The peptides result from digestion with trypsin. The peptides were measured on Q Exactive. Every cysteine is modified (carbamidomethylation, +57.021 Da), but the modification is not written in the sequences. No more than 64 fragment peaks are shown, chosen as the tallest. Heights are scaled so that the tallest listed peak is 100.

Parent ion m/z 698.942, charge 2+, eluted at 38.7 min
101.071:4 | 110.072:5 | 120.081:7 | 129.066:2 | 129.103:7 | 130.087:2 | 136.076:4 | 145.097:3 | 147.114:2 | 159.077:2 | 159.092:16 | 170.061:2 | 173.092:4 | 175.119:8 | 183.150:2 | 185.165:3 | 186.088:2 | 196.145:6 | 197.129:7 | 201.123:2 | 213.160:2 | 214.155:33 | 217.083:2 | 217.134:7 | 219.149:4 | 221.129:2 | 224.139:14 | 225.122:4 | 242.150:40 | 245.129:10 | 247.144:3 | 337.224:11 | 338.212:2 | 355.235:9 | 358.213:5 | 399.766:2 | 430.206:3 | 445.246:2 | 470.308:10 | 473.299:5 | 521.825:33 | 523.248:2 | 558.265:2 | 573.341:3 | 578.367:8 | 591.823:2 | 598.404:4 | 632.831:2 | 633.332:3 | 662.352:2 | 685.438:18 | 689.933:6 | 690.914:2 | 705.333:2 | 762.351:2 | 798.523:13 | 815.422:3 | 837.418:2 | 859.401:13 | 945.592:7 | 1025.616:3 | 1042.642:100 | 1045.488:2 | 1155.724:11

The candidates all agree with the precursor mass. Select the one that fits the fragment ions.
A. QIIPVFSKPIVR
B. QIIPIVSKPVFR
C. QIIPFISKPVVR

C, peptide QIIPFISKPVVR.

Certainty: 0.99
Assignments:
y1 175.12
y4 470.31
y5 598.40
y6 685.44
y7 798.52
y7²⁺ 399.77
y8 945.59
y8²⁺ 473.30
y9 1042.64
y9²⁺ 521.83
y10 1155.72
y10²⁺ 578.37
b2 242.15
b3 355.24
y9-NH3 1025.62
b2-H2O 224.14
b2-NH3 225.12
b3-H2O 337.22
a1 101.07
a2 214.16
parent-H2O²⁺ 689.93
internal PV 197.13
internal IS 201.12
internal PF-CO 217.13
internal PF 245.13
internal IPF 358.21
internal PFIS 445.25
internal PFISK 573.34
Imm-F 120.08